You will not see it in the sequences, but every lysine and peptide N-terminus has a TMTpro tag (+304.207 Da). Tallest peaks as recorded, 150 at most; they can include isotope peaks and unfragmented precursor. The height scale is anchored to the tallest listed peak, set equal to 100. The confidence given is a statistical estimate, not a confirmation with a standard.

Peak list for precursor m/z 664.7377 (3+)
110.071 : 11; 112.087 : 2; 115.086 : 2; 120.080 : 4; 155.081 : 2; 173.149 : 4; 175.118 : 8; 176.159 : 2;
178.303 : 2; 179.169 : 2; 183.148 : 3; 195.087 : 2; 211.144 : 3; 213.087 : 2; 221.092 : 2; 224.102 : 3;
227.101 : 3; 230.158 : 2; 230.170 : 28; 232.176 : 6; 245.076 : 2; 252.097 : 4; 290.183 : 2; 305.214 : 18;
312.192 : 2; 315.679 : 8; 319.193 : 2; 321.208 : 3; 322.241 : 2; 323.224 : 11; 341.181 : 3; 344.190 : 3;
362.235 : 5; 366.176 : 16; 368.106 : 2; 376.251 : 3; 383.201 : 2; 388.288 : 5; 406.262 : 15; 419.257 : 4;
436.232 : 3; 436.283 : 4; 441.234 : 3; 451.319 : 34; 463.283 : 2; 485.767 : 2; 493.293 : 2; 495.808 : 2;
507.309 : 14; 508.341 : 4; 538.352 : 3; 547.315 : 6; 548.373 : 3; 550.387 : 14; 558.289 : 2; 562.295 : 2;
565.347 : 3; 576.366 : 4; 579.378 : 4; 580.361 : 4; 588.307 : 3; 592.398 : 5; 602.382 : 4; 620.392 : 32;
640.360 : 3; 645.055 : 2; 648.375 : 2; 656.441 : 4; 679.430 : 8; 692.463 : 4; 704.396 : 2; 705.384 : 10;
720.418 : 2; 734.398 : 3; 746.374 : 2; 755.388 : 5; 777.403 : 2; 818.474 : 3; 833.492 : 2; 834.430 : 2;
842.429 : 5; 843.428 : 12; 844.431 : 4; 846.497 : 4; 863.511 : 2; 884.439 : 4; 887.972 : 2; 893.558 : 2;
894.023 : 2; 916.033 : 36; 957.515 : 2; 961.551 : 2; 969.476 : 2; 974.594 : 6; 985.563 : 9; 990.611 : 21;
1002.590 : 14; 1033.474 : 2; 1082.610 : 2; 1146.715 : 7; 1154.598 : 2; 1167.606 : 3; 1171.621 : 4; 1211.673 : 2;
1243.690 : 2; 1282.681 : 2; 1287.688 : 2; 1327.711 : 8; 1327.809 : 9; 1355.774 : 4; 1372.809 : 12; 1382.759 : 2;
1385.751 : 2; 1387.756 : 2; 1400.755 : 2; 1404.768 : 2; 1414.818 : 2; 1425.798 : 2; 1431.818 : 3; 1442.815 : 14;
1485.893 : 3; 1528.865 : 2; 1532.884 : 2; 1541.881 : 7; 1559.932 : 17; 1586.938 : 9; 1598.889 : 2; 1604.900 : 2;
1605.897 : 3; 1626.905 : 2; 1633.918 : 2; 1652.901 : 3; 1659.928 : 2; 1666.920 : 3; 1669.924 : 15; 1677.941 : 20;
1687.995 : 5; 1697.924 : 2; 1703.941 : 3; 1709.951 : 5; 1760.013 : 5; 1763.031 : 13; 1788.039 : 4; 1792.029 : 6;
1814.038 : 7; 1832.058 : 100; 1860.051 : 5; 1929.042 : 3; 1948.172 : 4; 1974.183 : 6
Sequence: TTLPERPLTEVK
Confidence in the match: near certain, 99%
Chemical formula: C77[13C]14H156N18[15N]4O26 | Calculated monoisotopic mass: 1991.1912 Da | Error: +0.0 ppm | Intensity explained: 30% | Backbone bonds with an ion: 9 of 11 | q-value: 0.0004 | From protein: Serine/threonine-protein phosphatase 1 regulatory subunit 10 (Ppp1r10, Q80W00) | Position in protein: 168-179 | Organism: Mus musculus | Measured neutral mass: 1991.191 Da
Peaks accounted for:
* 112.09 = imm(R-NH3)
* 305.21 = whole tag
* 312.19 = internal-TLP
* 383.20 = internal-PER
* 406.26 = b1
* 441.23 = internal-TLPE
* 451.32 = y1
* 495.81 = y6^2
* 507.31 = b2
* 550.39 = y2
* 565.35 = y7-NH3^2
* 592.40 = a3
* 602.38 = b3-H2O
* 620.39 = b3
* 679.43 = y3
* 893.56 = y5
* 974.59 = a6
* 985.56 = b6-NH3
* 990.61 = y6
* 1002.59 = b6
* 1082.61 = b7-NH3
* 1146.72 = y7
* 1355.77 = y9-NH3
* 1372.81 = y9
* 1414.82 = a10
* 1425.80 = b10-NH3
* 1442.82 = b10
* 1485.89 = y10
* 1541.88 = b11
* 1586.94 = y11

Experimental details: Sample from Mus musculus. The proteins had been digested by trypsin. What were the spectra measured on? Orbitrap Fusion Lumos.